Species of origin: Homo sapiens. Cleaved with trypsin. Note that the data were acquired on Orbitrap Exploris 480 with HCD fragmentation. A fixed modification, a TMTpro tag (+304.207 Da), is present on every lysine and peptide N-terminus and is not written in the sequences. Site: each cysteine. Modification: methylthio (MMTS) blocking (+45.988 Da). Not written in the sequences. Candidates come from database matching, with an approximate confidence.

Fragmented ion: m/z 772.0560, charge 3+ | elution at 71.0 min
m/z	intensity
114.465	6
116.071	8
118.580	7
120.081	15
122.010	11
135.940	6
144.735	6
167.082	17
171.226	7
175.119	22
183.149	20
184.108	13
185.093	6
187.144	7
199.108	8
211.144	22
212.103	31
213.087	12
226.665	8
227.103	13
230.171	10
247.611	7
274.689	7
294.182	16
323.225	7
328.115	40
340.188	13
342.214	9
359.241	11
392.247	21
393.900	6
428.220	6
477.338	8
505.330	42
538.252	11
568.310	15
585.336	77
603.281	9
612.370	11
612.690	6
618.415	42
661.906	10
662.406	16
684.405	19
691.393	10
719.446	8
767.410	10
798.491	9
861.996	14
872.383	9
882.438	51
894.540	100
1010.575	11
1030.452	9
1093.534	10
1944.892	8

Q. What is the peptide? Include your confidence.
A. {"SLLCDPNPDDPLVPEIAR": "99%"}

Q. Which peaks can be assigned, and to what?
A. [(175.119, "y1"), (183.149, "internal PL-CO"), (184.108, "internal PN-CO"), (185.093, "internal DP-CO"), (199.108, "internal PE-CO"), (211.144, "internal PL"), (212.103, "internal PN"), (213.087, "internal DP"), (227.103, "internal PE"), (328.115, "internal PDD"), (340.188, "internal PEI"), (342.214, "y3-NH3"), (359.241, "y3"), (392.247, "b1"), (477.338, "a2"), (505.330, "b2"), (538.252, "internal PDDPL"), (568.310, "y5-NH3"), (585.336, "y5"), (618.415, "b3"), (684.405, "y6"), (767.410, "b4"), (882.438, "b5"), (894.540, "y8"), (1093.534, "b7")]

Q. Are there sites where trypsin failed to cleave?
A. None were missed.

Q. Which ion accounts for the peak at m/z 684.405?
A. The annotation at m/z 684.405 is y6, which stands for the last 6 residues (VPEIAR), charge 1+.

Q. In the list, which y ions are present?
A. y1, y3, y5, y6 and y8.